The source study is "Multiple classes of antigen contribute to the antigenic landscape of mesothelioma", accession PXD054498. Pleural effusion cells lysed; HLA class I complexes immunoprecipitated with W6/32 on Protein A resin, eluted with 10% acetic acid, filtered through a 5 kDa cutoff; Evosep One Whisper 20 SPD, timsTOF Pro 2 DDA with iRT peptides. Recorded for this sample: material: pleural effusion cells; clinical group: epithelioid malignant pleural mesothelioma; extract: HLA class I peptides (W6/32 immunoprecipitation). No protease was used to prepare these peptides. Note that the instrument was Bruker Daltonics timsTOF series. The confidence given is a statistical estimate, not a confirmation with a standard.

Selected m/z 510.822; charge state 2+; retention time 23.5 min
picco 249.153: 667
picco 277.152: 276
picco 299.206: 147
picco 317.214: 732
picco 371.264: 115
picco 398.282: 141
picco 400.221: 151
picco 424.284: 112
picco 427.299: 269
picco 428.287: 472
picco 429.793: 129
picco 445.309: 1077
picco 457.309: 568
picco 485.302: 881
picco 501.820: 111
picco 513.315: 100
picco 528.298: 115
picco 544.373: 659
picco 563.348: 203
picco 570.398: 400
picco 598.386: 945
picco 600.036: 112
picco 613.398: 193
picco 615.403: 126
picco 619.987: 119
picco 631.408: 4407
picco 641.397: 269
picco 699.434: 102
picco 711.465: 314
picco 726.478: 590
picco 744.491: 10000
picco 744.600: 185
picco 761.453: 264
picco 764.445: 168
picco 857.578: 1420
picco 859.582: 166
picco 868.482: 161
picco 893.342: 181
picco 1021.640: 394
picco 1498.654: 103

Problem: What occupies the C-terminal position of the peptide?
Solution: That is lysine (K).

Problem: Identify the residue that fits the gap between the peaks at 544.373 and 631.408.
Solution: Between the peaks lies a gap of 87.035, matching serine (S), for which the residue mass is 87.032.

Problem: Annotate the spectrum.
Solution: y7 (744.491), y6 (631.408), y8 (857.578), y4 (445.309), y3 (317.214), a2 (249.153), y5 (544.373), y7-H2O (726.478), y4-NH3 (428.287), b2 (277.152), y4-H2O (427.299), b7 (761.453), y6-H2O (613.398), y3-H2O (299.206), prec-H2O^2 (501.820)

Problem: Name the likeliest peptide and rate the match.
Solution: YIISVKGIK (prob. 99%)

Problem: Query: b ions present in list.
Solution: b2 and b7.

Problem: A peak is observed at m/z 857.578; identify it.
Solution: m/z 857.578 is labelled y8, which refers to the last 8 residues (IISVKGIK), charge 1+.

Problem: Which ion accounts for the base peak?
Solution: m/z 744.491 is identified as y7, representing the last 7 residues (ISVKGIK), charge 1+.